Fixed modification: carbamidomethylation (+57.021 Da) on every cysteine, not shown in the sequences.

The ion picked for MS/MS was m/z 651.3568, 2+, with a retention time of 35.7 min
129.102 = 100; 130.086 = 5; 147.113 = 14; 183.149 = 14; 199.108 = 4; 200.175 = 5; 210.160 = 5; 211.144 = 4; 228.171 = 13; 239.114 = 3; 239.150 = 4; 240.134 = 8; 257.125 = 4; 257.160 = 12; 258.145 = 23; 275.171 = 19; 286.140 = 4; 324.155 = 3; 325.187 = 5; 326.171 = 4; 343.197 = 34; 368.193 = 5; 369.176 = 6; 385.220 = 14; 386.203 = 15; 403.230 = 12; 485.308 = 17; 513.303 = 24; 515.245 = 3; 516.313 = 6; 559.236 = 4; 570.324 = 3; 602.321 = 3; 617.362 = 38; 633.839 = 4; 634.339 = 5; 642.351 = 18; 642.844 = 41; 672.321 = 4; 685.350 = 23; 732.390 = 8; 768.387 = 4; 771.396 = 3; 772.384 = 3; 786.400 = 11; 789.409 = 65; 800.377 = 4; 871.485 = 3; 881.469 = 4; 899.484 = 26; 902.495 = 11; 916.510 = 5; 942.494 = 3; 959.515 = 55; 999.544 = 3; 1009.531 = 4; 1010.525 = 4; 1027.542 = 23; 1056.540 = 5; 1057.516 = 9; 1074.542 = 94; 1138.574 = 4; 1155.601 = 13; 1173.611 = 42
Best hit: KVDGIGDTLQQK (almost certain, 99%)
Mods: none; Theoretical neutral mass: 1300.6987 Da; Mass error: +0.3 ppm; Neutral mass: 1300.699 Da; Order not shown by the fragments: none
Assignments:
147.113,y1
275.171,y2
403.230,y3
516.313,y4
617.362,y5
732.390,y6
789.409,y7
902.495,y8
959.515,y9
1074.542,y10
1173.611,y11
228.171,b2
343.197,b3
513.303,b5
570.324,b6
685.350,b7
786.400,b8
899.484,b9
1027.542,b10
1155.601,b11
129.102,y1-H2O
130.086,y1-NH3
257.160,y2-H2O
258.145,y2-NH3
385.220,y3-H2O
386.203,y3-NH3
771.396,y7-H2O
772.384,y7-NH3
942.494,y9-NH3
1056.540,y10-H2O
1057.516,y10-NH3
210.160,b2-H2O
211.144,b2-NH3
325.187,b3-H2O
326.171,b3-NH3
768.387,b8-H2O
881.469,b9-H2O
1009.531,b10-H2O
1138.574,b11-NH3
200.175,a2
485.308,a5
871.485,a9
999.544,a10
642.351,precursor-H2O^2+
642.844,precursor-NH3^2+
257.125,int(QQ)
286.140,int(DGI)
1010.525,b10-H2O 13C

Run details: Proteins carried in extracellular vesicles of the probiotic Lactiplantibacillus plantarum PCM 2675 were identified by shotgun proteomics. Vesicles were isolated from cells grown on MRS agar, and two biological replicates were analysed; there is no comparison group in this dataset. The sample: organism: Lactiplantibacillus plantarum; strain: PCM 2675; material: extracellular vesicles; medium: MRS agar. Proteins were subjected to digestion with trypsin. The instrument in this experiment was Q Exactive HF.